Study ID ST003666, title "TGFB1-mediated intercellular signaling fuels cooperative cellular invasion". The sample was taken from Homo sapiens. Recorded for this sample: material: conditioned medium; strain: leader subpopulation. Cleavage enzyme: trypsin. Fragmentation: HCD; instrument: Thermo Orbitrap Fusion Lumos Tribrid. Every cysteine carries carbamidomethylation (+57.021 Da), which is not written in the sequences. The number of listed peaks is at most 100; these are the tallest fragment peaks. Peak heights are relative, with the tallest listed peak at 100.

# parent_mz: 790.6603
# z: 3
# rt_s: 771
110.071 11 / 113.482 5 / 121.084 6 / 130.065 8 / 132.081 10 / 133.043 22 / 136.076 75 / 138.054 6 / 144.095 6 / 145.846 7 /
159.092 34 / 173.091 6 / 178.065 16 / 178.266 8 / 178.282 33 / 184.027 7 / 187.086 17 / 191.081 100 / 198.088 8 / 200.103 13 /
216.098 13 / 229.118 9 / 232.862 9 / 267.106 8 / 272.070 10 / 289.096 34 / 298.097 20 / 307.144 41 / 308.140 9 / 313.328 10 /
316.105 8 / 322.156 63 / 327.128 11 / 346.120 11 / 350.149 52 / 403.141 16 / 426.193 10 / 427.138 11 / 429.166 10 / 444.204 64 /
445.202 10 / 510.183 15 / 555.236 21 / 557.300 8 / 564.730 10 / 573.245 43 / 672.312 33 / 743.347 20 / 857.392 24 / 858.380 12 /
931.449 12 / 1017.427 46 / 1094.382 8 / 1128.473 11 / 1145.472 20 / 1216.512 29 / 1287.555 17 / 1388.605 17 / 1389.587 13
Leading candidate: YWCQNTETAAQCNAVEHCK
Probability: 99%
Close rivals: none in contention
PTMs: only the fixed ones | Chemical formula: C97H144N30O34S3 | Error: -1.4 ppm | Intensity explained: 69% | Cleavages seen: 13 of 18 | From protein: Prosaposin (PSAP, P07602) | Position in protein: 501-519 | Taxon: Homo sapiens | Measured neutral mass: 2368.959 Da | Residues the ladder does not order: Y1-W2, Q4-E7, C18-K19
Fragment matches: 307.144 = y2, 444.204 = y3, 573.245 = y4, 672.312 = y5, 743.347 = y6, 857.392 = y7, 1017.427 = y8, 1145.472 = y9, 1216.512 = y10, 1287.555 = y11, 1388.605 = y12, 350.149 = b2, 510.183 = b3, 426.193 = y3-H2O, 555.236 = y4-H2O, 1128.473 = y9-NH3, 564.730 = y9-NH3++, 322.156 = a2, 173.091 = internal-TA, 198.088 = internal-NT-H2O, 200.103 = internal-AQ, 216.098 = internal-NT, 229.118 = internal-VE, 289.096 = internal-CQ, 298.097 = internal-HC, 346.120 = internal-CNA, 403.141 = internal-CQN, 427.138 = internal-EHC, 110.071 = imm(H), 133.043 = imm(C(cam)), 136.076 = imm(Y), 159.092 = imm(W)